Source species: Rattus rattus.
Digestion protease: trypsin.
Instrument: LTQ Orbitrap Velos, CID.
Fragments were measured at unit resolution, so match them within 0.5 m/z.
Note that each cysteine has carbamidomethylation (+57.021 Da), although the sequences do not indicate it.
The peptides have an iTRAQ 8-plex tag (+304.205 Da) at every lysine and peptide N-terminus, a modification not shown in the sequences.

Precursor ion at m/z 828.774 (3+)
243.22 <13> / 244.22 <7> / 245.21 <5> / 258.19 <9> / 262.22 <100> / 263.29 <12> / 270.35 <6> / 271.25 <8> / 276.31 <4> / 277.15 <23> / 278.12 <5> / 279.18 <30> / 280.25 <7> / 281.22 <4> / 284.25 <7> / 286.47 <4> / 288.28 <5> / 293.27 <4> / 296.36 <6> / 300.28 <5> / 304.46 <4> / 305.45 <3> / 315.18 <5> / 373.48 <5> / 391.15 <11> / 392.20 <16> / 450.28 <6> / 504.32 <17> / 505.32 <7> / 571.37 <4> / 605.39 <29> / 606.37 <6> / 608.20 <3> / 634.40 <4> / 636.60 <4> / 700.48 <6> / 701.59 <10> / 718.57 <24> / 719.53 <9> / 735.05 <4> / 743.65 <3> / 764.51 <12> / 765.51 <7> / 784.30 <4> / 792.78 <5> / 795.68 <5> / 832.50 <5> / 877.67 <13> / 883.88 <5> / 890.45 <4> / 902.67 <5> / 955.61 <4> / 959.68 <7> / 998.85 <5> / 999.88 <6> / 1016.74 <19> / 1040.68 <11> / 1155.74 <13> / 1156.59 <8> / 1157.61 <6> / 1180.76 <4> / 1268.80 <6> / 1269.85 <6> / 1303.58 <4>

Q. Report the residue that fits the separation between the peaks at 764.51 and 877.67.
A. Here the gap is 113.16, a match for leucine or isoleucine (L/I) with its residue mass of 113.08.

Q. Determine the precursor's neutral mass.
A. 2483.300 Da, which is the difference m/z − 1.00728 multiplied by 3.

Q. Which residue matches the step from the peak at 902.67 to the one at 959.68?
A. Peak-to-peak difference 57.01; matches glycine (G), residue mass 57.02.

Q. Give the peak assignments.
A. 262.22 y2 | 391.15 y3 | 504.32 y4 | 605.39 y5 | 718.57 y6 | 902.67 y8 | 959.68 y9 | 1016.74 y10 | 392.20 b1 | 764.51 b5 | 877.67 b6 | 1040.68 b7 | 1268.80 b9 | 735.05 b11^2+ | 700.48 y6-H2O | 701.59 y6-NH3 | 1155.74 b8 or b20^2+ | 505.32 y4 13C | 606.37 y5 13C | 719.53 y6 13C | 765.51 b5 13C | 1269.85 b9 13C

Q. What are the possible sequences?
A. SGDTVLYDLEAGGALLTLESR
Estimated probability: 99%